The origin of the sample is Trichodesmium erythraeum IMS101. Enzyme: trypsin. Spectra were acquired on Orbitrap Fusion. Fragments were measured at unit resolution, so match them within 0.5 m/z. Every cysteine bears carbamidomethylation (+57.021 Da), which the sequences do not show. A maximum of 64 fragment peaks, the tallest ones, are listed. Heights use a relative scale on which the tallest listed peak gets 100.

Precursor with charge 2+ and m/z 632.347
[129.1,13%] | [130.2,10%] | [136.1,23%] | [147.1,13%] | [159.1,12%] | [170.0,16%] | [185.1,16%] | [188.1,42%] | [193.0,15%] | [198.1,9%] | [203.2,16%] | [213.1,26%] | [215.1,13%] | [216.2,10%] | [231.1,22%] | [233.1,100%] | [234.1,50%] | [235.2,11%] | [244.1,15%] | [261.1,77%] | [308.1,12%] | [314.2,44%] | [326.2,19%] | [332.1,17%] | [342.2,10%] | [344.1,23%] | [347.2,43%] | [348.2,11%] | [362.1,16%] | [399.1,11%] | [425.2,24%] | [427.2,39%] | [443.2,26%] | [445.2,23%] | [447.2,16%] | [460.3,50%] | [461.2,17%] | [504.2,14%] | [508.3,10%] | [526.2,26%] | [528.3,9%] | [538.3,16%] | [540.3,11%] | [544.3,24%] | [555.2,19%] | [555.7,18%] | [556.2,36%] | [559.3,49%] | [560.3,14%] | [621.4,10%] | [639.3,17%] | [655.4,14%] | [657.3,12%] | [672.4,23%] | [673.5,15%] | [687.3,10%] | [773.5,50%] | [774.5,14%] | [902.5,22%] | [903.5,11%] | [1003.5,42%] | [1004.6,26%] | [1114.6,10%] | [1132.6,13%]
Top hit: METETIVLLSK
Conf.: very strong, 99%
Modified residues: none
Matched intensity: 44%
Neutral mass: 1262.679 Da
Order not shown by the fragments: L9-S10
Explained peaks: 129.1 y1-H2O; 147.1 y1; 233.1 a2; 261.1 b2; 344.1 b3-H2O; 347.2 y3; 362.1 b3; 460.3 y4; 461.2 y4 13C; 559.3 y5; 560.3 y5 13C; 672.4 y6; 687.3 b6-H2O; 773.5 y7; 774.5 y7 13C; 902.5 y8; 903.5 y8 13C; 1003.5 y9; 1004.6 y9 13C; 1114.6 y10-H2O; 1132.6 y10